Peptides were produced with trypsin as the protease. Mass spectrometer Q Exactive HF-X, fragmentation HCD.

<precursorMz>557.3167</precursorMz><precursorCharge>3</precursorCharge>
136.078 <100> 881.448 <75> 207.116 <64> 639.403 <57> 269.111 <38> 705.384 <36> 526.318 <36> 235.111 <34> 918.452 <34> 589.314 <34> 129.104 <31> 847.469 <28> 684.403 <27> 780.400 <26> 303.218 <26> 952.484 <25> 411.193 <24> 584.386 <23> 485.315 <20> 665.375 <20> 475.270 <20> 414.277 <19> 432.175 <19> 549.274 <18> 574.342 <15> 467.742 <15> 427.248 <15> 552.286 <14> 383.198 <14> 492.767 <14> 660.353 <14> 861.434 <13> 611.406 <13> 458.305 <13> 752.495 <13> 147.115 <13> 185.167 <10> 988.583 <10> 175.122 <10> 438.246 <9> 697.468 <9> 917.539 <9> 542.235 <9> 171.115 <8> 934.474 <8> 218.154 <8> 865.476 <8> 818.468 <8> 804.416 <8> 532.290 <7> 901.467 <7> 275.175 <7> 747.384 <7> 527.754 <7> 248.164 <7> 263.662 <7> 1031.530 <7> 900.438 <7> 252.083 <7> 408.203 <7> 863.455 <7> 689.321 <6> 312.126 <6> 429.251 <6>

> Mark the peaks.
639.40,b6
526.32,b5
918.45,y11
589.31,y6
427.25,b4
660.35,y7
861.43,y10
611.41,a6
752.50,b7
175.12,y1
804.42,y9
532.29,y5
747.38,y8
263.66,b5(2+)
1031.53,y12
900.44,y11-18

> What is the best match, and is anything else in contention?
RGNVVIIGGGSAGTNAAR
Probability: 99%
Next best: none in contention